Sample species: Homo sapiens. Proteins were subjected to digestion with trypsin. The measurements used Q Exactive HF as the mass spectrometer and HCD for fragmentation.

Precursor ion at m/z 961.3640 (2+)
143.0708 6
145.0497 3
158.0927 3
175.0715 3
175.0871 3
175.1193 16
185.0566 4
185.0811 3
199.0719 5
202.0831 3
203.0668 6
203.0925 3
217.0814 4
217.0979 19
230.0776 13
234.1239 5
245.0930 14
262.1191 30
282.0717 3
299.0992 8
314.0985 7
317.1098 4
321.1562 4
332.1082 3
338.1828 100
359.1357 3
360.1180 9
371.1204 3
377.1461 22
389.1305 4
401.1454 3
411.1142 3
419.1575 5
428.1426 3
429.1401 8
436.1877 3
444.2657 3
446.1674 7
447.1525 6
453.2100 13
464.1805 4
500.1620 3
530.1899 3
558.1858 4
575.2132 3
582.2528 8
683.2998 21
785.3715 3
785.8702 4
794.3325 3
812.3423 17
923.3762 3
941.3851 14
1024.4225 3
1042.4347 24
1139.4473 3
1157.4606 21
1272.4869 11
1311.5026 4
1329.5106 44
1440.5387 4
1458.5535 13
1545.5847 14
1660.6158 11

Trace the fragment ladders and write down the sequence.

The precursor at m/z 961.3640 with charge 2+ has a neutral mass of 1920.713 Da.

y series (read from the C-terminus; start 19.018, water plus a proton):
y1 175.1193: +156.1015 = R
y2 338.1828: +163.0635 = Y
y3 453.2100: +115.0272 = D
y4 582.2528: +129.0428 = E
y5 683.2998: +101.0470 = T
y6 812.3423: +129.0425 = E
y7 941.3851: +129.0428 = E
y8 1042.4347: +101.0496 = T
y9 1157.4606: +115.0259 = D
y10 1272.4869: +115.0263 = D
y11 1329.5106: +57.0237 = G
y12 1458.5535: +129.0429 = E
y13 1545.5847: +87.0312 = S
y14 1660.6158: +115.0311 = D
Beyond the last y ion, up to the whole peptide (MH+): 261.10 = a gap that may be F + N (this step gives no order)

Stepping through the b ions from the N-terminus, beginning from a proton (1.007):
b2 262.1191: +261.1118 = a gap that may be F + N (this step gives no order)
b3 377.1461: +115.0270 = D
b4 464.1805: +87.0344 = S

Result: [261.1118 Da]DSEGDDTEETEDYR, incomplete where a mass is shown.

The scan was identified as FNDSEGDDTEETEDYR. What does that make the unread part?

FN weighs 261.111, for the gap of 261.1118.
Whole peptide: calculated 1920.713 Da, measured 1920.713.

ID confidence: 99%
Labelled peaks: 158.0927 = y1-17; 175.0715 = internal DS-28; 175.1193 = y1; 185.0566 = internal DS-18; 199.0719 = internal SE-18; 202.0831 = internal ND-28; 203.0668 = internal DS; 217.0814 = internal SE; 230.0776 = internal ND; 234.1239 = a2; 245.0930 = b2-17; 262.1191 = b2; 299.0992 = internal NDS-18; 314.0985 = internal DSE-18; 317.1098 = internal NDS; 321.1562 = y2-17; 332.1082 = internal DSE; 338.1828 = y2; 359.1357 = b3-18; 360.1180 = b3-17; 377.1461 = b3; 389.1305 = internal DSEG; 436.1877 = y3-17; 446.1674 = b4-18; 447.1525 = b4-17; 453.2100 = y3; 464.1805 = b4; 575.2132 = b5-18; 582.2528 = y4; 683.2998 = y5; 794.3325 = y6-18; 812.3423 = y6; 923.3762 = y7-18; 941.3851 = y7; 1024.4225 = y8-18; 1042.4347 = y8; 1139.4473 = y9-18; 1157.4606 = y9; 1272.4869 = y10; 1311.5026 = y11-18; 1329.5106 = y11; 1440.5387 = y12-18; 1458.5535 = y12; 1545.5847 = y13; 1660.6158 = y14